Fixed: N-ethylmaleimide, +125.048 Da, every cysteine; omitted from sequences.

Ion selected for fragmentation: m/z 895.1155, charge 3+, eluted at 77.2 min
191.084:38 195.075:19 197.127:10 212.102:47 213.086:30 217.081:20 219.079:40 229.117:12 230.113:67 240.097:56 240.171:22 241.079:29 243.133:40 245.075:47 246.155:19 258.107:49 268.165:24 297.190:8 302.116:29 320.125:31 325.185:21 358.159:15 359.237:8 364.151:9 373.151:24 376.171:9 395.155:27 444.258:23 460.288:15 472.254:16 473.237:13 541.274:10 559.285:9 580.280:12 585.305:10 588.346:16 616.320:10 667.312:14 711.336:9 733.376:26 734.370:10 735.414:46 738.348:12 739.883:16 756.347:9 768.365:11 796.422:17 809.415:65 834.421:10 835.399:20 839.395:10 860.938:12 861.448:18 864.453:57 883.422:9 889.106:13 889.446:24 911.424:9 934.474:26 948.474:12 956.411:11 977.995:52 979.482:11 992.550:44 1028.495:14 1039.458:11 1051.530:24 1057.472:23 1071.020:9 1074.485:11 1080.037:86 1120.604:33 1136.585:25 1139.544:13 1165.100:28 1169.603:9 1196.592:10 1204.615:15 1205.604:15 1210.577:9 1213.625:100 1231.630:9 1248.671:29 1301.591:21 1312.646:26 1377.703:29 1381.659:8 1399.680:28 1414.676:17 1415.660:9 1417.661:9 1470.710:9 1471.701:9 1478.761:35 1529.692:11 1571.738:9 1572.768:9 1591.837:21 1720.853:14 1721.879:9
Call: QEPGLGFSFELTEQQKEFQTIAR (99%)
Modified residues: none; Precursor mass error: -1.6 ppm; Matched intensity: 59%; Bonds covered: 20 of 22; Species: Rattus norvegicus
Peak assignments: a(2) 230.113; b(2)-H2O 240.097; b(2)-NH3 241.079; int. EL 243.133; y(2) 246.155; b(2) 258.107; int. PGL 268.165; int. PGLG 325.185; y(3) 359.237; int. SFE 364.151; b(4)-NH3 395.155; y(4) 460.288; int. PGLGF 472.254; int. PGLGFS 559.285; y(5) 588.346; y(10)-NH3++ 616.320; b(7)-H2O 711.336; y(6) 735.414; y(12)++ 739.883; y(13)++ 796.422; y(21)+++ 809.415; y(14)++ 860.938; y(7) 864.453; precursor-H2O+++ 889.106; precursor-NH3+++ 889.446; y(15)++ 934.474; y(16)++ 977.995; y(8) 992.550; y(17)++ 1051.530; y(18)-H2O++ 1071.020; b(10)-H2O 1074.485; y(18)++ 1080.037; y(9) 1120.604; y(19)++ 1136.585; y(20)++ 1165.100; y(21)-H2O++ 1204.615; b(11) 1205.604; b(21)-H2O++ 1210.577; y(21)++ 1213.625; y(10)-NH3 1231.630; y(10) 1248.671; y(11) 1377.703; b(13)-H2O 1417.661; y(12) 1478.761; y(13) 1591.837; y(14) 1720.853
Likely also present: SMTASGNLGHTPFLDEL [z=2] - b(2) 219.079; b(3) 320.125; y(3) 376.171; y(6) 733.376; y(7) 834.421; y(9) 1028.495; b(11) 1057.472; b(13) 1301.591; y(12) 1312.646; y(13) 1399.680; b(14) 1414.676; y(14) 1470.710; b(15) 1529.692

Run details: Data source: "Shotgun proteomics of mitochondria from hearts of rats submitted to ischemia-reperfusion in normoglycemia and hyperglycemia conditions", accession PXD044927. Biological source: Rattus norvegicus. The sample: material: cardiac mitochondria; treatment: ex vivo ischemia-reperfusion; medium: hyperglycemic Krebs-Henseleit buffer. enzyme=trypsin. Mass spectrometer: Q Exactive HF.